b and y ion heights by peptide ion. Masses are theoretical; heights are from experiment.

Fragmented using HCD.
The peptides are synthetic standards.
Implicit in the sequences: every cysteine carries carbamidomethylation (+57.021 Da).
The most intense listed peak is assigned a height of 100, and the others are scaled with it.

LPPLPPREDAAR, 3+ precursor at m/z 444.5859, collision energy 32
175.119	7	y1
211.144	8	b2
308.197	1	b3
317.193	8	y3
407.712	1	y7++
432.220	1	y4
456.238	37	y8++
512.780	6	y9++
561.307	100	y10++
609.833	7	y11++
911.469	2	y8

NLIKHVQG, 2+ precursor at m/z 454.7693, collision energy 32
204.098	37	y2
228.134	84	b2
303.166	12	y3
341.218	29	b3
353.224	13	b6++
397.748	29	y7++
440.225	69	y4
568.320	66	y5
606.372	40	b5
681.404	100	y6
705.441	39	b6

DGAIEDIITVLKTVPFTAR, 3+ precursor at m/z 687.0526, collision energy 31
173.056	73	b2
175.119	7	y1
244.093	100	b3
296.166	4	y5++
347.204	2	y3
357.177	11	b4
460.272	2	y8++
486.219	2	b5
494.272	2	y4
516.814	3	y9++
566.348	3	y10++
591.325	50	y5
601.246	2	b6
616.872	12	y11++
673.414	12	y12++
685.382	2	b13++
690.393	12	y6
729.956	7	y13++
787.469	18	y14++
791.441	40	y7
851.991	44	y15++
908.533	14	y16++
919.536	30	y8
944.051	2	y17++
1032.620	27	y9
1131.688	10	y10
1232.736	15	y11
1345.820	3	y12

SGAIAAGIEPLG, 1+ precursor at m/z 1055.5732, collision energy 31
189.123	35	y2
216.098	18	b3
286.176	84	y3
329.182	22	b4
400.219	48	b5
415.219	24	y4
471.256	26	b6
528.278	100	b7
641.362	24	b8
770.404	16	b9

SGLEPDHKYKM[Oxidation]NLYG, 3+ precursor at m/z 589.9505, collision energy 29
145.061	22	b2
239.103	27	y2
258.145	37	b3
352.187	2	y3
387.187	17	b4
514.246	2	b9++
516.763	4	y8++
585.292	23	y9++
642.806	4	y10++
691.332	100	y11++
708.832	5	b12++
736.326	2	b7
741.360	4	y6
755.853	35	y12++
765.375	24	b13++
812.395	23	y13++
840.906	18	y14++
846.906	3	b14++
904.423	9	y7
1032.518	3	y8
1169.577	3	y9